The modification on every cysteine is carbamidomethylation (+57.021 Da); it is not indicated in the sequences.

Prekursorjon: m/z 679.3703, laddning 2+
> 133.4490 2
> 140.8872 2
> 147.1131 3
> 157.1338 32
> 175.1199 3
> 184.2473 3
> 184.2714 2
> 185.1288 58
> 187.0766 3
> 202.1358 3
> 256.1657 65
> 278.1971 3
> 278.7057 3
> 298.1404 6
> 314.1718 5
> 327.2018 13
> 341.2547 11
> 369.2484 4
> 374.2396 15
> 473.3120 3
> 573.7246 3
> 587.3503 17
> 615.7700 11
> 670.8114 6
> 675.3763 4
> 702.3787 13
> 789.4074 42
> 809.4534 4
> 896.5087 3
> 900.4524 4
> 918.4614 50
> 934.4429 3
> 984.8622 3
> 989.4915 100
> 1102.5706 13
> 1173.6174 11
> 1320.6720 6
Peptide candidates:
1) LAALRTHYEQR - medium, 80%
Fragment ions:
> 133.4490 2 "unassigned"
> 140.8872 2 "unassigned"
> 147.1131 3 "unassigned"
> 157.1338 32 "a2+"
> 175.1199 3 "y1+"
> 184.2473 3 "unassigned"
> 184.2714 2 "unassigned"
> 185.1288 58 "b2+"
> 187.0766 3 "unassigned"
> 202.1358 3 "unassigned"
> 256.1657 65 "b3+"
> 278.1971 3 "unassigned"
> 278.7057 3 "unassigned"
> 298.1404 6 "unassigned"
> 314.1718 5 "unassigned"
> 327.2018 13 "unassigned"
> 341.2547 11 "a4+"
> 369.2484 4 "b4+"
> 374.2396 15 "unassigned"
> 473.3120 3 "unassigned"
> 573.7246 3 "unassigned"
> 587.3503 17 "unassigned"
> 615.7700 11 "unassigned"
> 670.8114 6 "unassigned"
> 675.3763 4 "unassigned"
> 702.3787 13 "unassigned"
> 789.4074 42 "unassigned"
> 809.4534 4 "unassigned"
> 896.5087 3 "unassigned"
> 900.4524 4 "unassigned"
> 918.4614 50 "unassigned"
> 934.4429 3 "unassigned"
> 984.8622 3 "unassigned"
> 989.4915 100 "y7+"
> 1102.5706 13 "y8+"
> 1173.6174 11 "y9+"
> 1320.6720 6 "unassigned"

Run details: Species in the dataset: Spodoptera frugiperda and Trichoplusia ni. The sample: strain: High Five; material: cells; extract: tryptic peptides, high pH reversed-phase prefractionated; method: MaxQuant Andromeda peak list, HCD FTMS. Digestion protease: trypsin. Fragments with a clear isotope pattern were recalculated as singly charged ions.